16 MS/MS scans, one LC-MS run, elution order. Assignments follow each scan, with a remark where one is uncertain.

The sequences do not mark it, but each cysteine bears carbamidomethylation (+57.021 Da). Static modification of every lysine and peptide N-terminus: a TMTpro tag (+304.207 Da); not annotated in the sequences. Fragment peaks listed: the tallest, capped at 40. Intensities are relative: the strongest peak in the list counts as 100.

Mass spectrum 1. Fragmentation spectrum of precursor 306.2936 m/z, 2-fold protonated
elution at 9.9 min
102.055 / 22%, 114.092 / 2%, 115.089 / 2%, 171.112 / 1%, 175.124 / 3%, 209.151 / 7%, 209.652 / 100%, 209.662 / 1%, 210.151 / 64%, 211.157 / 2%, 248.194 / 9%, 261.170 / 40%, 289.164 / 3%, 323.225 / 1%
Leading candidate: no reliable match
Observed mass: 610.573 Da

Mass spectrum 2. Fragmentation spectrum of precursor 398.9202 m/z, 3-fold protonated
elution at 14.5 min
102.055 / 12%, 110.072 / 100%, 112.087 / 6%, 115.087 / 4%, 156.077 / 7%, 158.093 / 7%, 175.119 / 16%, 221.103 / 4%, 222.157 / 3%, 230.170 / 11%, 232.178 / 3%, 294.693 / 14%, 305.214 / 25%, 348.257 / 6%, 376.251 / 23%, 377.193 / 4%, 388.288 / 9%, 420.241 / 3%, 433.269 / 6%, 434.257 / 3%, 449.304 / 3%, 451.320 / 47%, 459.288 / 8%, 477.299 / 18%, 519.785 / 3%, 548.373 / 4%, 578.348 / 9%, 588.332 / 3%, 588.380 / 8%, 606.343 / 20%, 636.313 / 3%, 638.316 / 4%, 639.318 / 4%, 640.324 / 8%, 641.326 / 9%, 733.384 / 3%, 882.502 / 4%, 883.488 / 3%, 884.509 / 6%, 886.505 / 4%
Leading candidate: no reliable match
Observed mass: 1193.739 Da

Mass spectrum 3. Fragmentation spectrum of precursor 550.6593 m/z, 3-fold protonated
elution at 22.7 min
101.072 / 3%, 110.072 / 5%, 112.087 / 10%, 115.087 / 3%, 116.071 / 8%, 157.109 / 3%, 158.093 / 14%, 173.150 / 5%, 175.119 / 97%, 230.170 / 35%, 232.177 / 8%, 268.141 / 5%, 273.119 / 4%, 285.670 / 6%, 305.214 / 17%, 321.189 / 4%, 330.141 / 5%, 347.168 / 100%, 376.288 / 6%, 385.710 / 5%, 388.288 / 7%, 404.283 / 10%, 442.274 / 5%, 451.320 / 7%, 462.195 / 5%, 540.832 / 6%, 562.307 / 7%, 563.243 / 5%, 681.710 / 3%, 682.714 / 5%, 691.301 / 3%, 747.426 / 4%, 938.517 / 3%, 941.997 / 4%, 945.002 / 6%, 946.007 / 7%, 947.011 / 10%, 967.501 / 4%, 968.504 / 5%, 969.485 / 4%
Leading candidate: unassigned
Observed mass: 1648.956 Da

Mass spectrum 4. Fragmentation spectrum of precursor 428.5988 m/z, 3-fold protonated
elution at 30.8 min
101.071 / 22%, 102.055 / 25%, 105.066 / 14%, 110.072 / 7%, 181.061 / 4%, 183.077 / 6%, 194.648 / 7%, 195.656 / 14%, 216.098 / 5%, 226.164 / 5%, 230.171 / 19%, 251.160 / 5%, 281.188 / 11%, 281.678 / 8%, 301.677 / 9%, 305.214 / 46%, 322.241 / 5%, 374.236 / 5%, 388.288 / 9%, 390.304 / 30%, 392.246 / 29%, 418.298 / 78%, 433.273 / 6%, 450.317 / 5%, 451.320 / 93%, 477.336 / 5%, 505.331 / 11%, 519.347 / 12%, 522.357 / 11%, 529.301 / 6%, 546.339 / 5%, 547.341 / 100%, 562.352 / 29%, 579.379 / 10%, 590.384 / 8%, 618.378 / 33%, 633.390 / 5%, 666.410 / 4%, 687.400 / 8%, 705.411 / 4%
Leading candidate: none found
Observed mass: 1282.775 Da

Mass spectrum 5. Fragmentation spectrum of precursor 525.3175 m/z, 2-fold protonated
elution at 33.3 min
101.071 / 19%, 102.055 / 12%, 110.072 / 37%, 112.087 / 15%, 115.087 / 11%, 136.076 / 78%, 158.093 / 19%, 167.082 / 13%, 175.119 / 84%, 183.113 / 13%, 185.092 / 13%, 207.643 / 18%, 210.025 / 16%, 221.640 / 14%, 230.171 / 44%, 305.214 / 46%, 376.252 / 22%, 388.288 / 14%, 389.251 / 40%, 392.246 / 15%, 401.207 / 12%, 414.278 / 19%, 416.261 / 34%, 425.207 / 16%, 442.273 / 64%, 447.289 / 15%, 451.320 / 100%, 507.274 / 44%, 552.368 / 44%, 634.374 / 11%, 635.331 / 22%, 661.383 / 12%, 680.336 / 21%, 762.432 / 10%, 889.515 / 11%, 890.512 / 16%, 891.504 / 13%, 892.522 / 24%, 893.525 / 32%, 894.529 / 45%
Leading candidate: AVADTLR, 35%
Observed mass: 1048.620 Da
Fragment annotation: 112.087 is Imm-R-NH3, 158.093 is y(1)-NH3, 175.119 is y(1), 305.214 is tag ion, 376.252 is b(1), 389.251 is y(3), 661.383 is b(4), 762.432 is b(5)

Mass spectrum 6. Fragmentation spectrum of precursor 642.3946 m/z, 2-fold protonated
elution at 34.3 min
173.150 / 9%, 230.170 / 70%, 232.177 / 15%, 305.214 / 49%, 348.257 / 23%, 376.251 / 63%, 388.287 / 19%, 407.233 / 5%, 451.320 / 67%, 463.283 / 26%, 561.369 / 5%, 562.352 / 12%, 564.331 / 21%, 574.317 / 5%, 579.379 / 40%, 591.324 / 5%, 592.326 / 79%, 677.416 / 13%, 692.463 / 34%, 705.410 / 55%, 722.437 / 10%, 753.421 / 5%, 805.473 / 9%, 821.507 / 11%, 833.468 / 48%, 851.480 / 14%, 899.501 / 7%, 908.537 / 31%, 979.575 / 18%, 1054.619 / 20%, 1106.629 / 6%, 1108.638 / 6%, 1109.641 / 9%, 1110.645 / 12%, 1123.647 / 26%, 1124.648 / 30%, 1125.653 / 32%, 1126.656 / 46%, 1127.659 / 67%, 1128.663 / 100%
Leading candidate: no peptide assigned
Observed mass: 1282.775 Da

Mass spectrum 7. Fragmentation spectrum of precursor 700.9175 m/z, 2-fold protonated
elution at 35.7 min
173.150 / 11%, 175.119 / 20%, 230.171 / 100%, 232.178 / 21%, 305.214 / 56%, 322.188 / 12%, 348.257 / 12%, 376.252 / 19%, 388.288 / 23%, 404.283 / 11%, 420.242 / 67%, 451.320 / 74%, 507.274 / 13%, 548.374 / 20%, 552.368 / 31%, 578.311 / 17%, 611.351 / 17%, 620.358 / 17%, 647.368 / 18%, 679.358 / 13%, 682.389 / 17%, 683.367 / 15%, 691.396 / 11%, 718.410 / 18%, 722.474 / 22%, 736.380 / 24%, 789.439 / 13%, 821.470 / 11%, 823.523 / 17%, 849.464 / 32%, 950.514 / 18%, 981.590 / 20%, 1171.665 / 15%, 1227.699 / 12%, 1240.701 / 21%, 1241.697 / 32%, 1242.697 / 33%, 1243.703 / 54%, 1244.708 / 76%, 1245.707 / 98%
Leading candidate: DSATGLTK, 95%
Modified residues: only the fixed ones
Molecular formula: C48[13C]14H107N11[15N]4O20
Error: +2.6 ppm
Matched intensity: 37%
Bond coverage: 7 of 7
Observed mass: 1399.820 Da
Order taken from the database: none
Fragment annotation: 305.214 is tag ion, 420.242 is b(1), 451.320 is y(1), 507.274 is b(2), 552.368 is y(2), 578.311 is b(3), 679.358 is b(4), 722.474 is y(4), 736.380 is b(5), 821.470 is a(6), 823.523 is y(5), 849.464 is b(6), 950.514 is b(7), 981.590 is y(7)
Further peaks fit a co-eluting peptide: DLNAACK/2 at m/z 700.40, with 611.351 is y(2), 647.368 is b(3), 682.389 is y(3), 718.410 is b(4), 789.439 is b(5)

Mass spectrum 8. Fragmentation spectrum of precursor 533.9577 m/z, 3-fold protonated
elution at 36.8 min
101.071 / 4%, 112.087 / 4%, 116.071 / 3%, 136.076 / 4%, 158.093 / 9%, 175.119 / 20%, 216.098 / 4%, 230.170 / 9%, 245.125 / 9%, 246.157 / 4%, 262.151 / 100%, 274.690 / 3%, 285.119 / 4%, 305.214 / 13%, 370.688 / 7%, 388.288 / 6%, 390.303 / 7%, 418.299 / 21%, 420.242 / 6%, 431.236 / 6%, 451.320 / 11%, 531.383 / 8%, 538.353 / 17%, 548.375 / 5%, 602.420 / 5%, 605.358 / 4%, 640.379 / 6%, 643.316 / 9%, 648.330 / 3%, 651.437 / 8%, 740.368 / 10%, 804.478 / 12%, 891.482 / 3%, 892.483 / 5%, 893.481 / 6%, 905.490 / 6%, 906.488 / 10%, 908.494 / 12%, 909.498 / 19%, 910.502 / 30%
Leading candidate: no peptide assigned
Observed mass: 1598.851 Da

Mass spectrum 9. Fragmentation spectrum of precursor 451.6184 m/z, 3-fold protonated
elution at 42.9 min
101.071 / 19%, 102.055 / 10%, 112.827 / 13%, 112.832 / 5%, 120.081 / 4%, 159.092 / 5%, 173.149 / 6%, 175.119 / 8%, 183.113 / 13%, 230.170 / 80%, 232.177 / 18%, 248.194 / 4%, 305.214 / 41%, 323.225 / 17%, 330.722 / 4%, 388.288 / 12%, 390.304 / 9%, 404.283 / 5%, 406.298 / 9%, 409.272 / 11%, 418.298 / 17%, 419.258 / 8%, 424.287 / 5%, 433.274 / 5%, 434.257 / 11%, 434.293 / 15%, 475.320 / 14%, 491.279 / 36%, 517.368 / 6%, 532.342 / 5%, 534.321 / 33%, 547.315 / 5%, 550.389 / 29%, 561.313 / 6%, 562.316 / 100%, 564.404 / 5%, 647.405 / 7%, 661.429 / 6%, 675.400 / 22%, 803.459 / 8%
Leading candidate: EGALQVK, 70%
Observed mass: 1351.833 Da
Fragment annotation: 101.071 is Imm-Q, 102.055 is Imm-E, 305.214 is tag ion, 434.257 is b(1), 434.293 is y(1)-NH3, 491.279 is b(2), 534.321 is a(3), 550.389 is y(2), 562.316 is b(3), 647.405 is a(4), 675.400 is b(4), 803.459 is b(5)

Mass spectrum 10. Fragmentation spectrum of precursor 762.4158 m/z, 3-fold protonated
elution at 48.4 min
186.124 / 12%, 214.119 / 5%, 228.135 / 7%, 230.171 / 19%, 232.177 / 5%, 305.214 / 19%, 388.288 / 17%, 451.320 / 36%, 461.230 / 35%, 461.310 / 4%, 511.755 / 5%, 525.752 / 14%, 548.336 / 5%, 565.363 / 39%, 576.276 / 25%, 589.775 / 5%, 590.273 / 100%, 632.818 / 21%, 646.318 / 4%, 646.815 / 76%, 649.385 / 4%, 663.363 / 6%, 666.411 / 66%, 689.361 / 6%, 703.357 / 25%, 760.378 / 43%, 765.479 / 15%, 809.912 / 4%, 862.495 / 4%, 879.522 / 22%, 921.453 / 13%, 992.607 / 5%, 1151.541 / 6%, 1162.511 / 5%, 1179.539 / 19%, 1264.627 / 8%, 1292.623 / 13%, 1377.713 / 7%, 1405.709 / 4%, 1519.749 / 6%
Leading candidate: no confident match
Observed mass: 2284.226 Da

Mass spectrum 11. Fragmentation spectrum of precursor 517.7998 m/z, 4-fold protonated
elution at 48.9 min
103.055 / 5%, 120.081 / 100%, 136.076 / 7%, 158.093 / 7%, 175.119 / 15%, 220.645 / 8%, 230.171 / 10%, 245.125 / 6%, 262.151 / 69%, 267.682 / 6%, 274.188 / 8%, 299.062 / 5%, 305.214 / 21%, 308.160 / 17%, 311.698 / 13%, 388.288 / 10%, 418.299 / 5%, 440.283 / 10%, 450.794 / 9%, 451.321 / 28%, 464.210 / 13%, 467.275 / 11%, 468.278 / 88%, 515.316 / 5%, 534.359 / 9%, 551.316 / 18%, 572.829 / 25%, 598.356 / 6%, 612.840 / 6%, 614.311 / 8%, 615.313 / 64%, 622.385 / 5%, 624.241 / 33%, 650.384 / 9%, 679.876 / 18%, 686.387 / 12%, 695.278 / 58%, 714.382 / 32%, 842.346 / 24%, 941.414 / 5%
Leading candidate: no peptide assigned
Observed mass: 2067.170 Da

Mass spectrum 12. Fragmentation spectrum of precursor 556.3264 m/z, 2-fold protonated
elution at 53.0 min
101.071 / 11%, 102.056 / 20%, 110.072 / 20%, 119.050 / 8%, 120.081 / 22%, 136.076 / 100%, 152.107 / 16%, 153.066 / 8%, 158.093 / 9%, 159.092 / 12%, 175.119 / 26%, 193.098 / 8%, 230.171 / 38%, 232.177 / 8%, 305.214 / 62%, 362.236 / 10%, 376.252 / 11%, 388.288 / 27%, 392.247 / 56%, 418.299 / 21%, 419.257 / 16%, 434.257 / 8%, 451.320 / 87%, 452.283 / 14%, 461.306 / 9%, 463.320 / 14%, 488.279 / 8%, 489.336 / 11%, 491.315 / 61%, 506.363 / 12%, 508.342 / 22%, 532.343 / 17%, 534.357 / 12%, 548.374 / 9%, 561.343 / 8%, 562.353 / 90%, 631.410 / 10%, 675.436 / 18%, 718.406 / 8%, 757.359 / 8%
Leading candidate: unknown
Observed mass: 1110.638 Da

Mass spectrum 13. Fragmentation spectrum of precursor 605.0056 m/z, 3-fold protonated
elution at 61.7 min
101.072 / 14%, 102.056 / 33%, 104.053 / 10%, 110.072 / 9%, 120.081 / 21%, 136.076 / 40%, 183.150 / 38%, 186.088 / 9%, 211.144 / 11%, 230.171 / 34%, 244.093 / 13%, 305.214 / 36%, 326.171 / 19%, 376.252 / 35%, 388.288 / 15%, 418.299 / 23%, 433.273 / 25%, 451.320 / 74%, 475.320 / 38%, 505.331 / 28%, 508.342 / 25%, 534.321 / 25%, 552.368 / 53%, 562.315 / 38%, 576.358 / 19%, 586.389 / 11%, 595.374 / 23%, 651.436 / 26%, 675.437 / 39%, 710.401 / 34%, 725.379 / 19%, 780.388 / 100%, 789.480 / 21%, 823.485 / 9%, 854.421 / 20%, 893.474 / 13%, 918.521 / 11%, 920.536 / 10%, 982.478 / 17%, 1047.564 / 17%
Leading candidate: GATMDIPLDSGK, 98%
Modified residues: only the fixed ones
Molecular formula: C66[13C]14H135N15[15N]4O25S
Error: +0.1 ppm
Matched intensity: 38%
Bond coverage: 9 of 11
Observed mass: 1811.995 Da
Order taken from the database: G1-A2, M4-D5
Fragment annotation: 104.053 is Imm-M, 305.214 is tag ion, 326.171 is internal DIP, 433.273 is b(2), 451.320 is y(1), 508.342 is y(2), 534.321 is b(3), 595.374 is y(3), 710.401 is y(4), 780.388 is b(5), 823.485 is y(5), 893.474 is b(6), 920.536 is y(6)

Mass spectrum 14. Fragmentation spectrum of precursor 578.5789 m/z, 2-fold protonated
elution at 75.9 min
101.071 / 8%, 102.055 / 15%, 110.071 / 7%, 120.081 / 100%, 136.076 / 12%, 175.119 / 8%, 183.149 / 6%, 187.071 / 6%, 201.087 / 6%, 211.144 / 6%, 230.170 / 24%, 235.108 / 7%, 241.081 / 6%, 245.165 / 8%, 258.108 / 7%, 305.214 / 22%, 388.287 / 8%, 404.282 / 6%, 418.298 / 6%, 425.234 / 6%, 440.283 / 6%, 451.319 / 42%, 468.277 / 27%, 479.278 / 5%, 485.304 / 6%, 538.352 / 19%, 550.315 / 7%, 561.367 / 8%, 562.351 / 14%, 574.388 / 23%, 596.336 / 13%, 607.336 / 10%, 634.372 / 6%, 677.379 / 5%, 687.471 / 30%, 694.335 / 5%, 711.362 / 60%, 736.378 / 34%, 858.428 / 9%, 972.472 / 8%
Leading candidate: unidentified
Observed mass: 1155.143 Da

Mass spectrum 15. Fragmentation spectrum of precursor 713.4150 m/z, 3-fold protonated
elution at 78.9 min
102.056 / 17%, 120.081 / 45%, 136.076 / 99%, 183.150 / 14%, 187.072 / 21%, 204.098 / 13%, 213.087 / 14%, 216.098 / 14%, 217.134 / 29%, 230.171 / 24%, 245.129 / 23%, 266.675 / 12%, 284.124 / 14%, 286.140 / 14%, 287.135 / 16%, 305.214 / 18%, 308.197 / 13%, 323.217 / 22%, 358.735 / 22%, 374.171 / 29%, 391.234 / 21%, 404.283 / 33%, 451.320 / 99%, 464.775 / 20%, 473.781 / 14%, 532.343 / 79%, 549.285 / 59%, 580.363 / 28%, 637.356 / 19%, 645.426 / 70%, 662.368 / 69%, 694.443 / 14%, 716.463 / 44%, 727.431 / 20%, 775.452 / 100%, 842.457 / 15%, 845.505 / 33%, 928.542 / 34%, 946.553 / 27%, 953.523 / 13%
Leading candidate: EDILPPITLDFEK, 95%
Modified residues: only the fixed ones
Molecular formula: C87[13C]14H162N16[15N]4O29
Error: +3.0 ppm
Matched intensity: 39%
Bond coverage: 7 of 12
Observed mass: 2137.223 Da
Order taken from the database: E1-D2, P5-L9
Fragment annotation: 102.056 is Imm-E, 120.081 is Imm-F, 305.214 is tag ion, 308.197 is internal LPP, 451.320 is y(1), 549.285 is b(2), 580.363 is y(2), 637.356 is internal PPITLD, 662.368 is b(3), 727.431 is y(3), 775.452 is b(4), 842.457 is y(4)

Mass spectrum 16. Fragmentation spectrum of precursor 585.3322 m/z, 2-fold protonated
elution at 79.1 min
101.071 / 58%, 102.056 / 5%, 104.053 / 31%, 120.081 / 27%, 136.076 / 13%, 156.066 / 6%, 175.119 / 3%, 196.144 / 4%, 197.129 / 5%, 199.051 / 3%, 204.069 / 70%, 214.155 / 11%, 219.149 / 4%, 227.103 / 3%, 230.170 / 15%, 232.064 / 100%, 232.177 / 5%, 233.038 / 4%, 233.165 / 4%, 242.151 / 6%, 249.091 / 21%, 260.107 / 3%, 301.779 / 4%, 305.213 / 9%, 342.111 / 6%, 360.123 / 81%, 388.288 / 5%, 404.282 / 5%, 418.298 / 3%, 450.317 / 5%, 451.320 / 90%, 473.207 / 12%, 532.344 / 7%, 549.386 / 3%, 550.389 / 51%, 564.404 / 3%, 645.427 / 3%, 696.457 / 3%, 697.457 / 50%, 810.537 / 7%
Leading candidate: none found
Observed mass: 1168.650 Da

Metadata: Material from Arabidopsis thaliana was analysed. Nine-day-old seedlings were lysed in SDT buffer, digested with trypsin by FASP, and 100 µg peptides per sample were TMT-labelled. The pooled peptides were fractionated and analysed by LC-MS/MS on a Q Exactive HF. Recorded for this sample: material: seedlings; medium: MS solid medium. Cleavage enzyme: trypsin. Spectra from Q Exactive HF, fragmentation method HCD.